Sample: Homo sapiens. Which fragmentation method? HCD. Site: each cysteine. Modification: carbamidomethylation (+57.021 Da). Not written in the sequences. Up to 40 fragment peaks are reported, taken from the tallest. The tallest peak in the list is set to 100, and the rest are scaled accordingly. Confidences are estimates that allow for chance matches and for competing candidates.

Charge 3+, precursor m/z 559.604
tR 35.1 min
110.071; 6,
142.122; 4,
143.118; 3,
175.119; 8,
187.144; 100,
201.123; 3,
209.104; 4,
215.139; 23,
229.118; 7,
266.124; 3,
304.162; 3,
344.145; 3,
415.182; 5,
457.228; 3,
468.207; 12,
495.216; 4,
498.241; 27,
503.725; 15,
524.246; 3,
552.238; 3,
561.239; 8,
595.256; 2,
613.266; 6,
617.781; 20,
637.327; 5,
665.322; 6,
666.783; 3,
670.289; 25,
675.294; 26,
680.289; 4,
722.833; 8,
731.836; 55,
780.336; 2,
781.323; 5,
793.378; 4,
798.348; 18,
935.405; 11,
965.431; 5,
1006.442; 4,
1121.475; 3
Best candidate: TIIDLDAHQGN(+0.98)GHER
Probability correct: 99%
Also possible: none found
PTMs: deamidation on N11
Protein match: Histone deacetylase 11 (HDAC11, Q96DB2)
Protein positions: 176-190
Labelled peaks:
110.071; 6 "Imm-H",
142.122; 4 "?",
143.118; 3 "?",
175.119; 8 "y1",
187.144; 100 "a2",
201.123; 3 "int. ID-CO",
209.104; 4 "int. AH",
215.139; 23 "b2",
229.118; 7 "int. ID",
266.124; 3 "int. HQ",
304.162; 3 "y2",
344.145; 3 "int. DLD",
415.182; 5 "int. DLDA",
457.228; 3 "int. IDLD",
468.207; 12 "y8++",
495.216; 4 "y9-NH3++",
498.241; 27 "y4",
503.725; 15 "y9++",
524.246; 3 "?",
552.238; 3 "y10-H2O++",
561.239; 8 "y10++",
595.256; 2 "y5-H2O",
613.266; 6 "y5",
617.781; 20 "y11++",
637.327; 5 "?",
665.322; 6 "?",
666.783; 3 "y12-NH3++",
670.289; 25 "y6",
675.294; 26 "y12++",
680.289; 4 "?",
722.833; 8 "y13-H2O++",
731.836; 55 "y13++",
780.336; 2 "y7-H2O",
781.323; 5 "y7-NH3",
793.378; 4 "?",
798.348; 18 "y7",
935.405; 11 "y8",
965.431; 5 "?",
1006.442; 4 "y9",
1121.475; 3 "y10"